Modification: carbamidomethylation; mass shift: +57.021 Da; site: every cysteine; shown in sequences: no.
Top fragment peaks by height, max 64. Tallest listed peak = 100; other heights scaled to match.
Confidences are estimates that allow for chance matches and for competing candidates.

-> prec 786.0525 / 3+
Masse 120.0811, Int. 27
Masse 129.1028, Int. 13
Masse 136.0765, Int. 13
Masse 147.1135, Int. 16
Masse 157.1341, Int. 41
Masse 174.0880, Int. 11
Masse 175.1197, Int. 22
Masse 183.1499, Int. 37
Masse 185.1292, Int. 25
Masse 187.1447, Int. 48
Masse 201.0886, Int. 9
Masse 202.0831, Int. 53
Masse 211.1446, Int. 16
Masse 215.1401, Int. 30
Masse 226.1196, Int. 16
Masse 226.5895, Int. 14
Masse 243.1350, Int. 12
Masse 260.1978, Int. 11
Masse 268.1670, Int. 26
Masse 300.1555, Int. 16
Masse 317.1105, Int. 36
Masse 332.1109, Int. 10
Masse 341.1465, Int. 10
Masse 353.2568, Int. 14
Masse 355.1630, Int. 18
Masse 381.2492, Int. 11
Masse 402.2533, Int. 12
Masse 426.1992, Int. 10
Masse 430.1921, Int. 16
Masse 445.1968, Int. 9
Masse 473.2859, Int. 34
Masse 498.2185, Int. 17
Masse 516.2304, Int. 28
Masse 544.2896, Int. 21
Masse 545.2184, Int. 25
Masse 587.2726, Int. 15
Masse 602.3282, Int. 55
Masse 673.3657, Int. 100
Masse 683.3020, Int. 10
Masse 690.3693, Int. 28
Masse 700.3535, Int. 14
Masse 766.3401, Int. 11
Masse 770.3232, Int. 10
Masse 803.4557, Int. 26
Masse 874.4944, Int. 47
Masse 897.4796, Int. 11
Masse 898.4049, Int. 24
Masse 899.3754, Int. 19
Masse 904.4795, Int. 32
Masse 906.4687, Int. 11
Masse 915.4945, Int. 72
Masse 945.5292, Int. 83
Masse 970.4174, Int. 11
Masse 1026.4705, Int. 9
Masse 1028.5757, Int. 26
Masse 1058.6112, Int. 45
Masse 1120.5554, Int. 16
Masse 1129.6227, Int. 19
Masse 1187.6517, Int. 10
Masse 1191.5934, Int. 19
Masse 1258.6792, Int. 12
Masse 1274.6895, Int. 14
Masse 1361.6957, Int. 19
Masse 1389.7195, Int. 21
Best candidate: NSDIDPQEAQQ[Deamidated]TLEIAEANLR - 0.75; or NSDIDPQEAQ[Deamidated]QTLEIAEANLR - 0.15; or NSDIDPQEAQQTLEIAEANLR at M+1 - 0.05
Species: Arabidopsis thaliana
What each peak is under the best match:
* 175.12 = y1
* 402.25 = y3
* 473.29 = y4
* 602.33 = y5
* 673.37 = y6
* 915.49 = y8
* 1028.58 = y9
* 1129.62 = y10
* 1258.68 = y11
* 906.47 = y16++
* 202.08 = b2
* 317.11 = b3
* 430.19 = b4
* 545.22 = b5
* 899.38 = b8
* 970.42 = b9
* 897.48 = y8-H2O
* 174.09 = a2
* 341.15 = int. DPQ
* 355.16 = int. PQE
* 426.20 = int. PQEA
* 683.30 = int. PQEAQQ[Deamidated]

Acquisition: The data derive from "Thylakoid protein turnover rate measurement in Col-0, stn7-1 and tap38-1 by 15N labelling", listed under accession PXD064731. Sample organism: Arabidopsis thaliana. Sample details: strain: Col-0; genotype: wild type; treatment: 15N metabolic labelling. For digestion, trypsin was used. Recorded with HCD fragmentation (instrument: Orbitrap Exploris 240).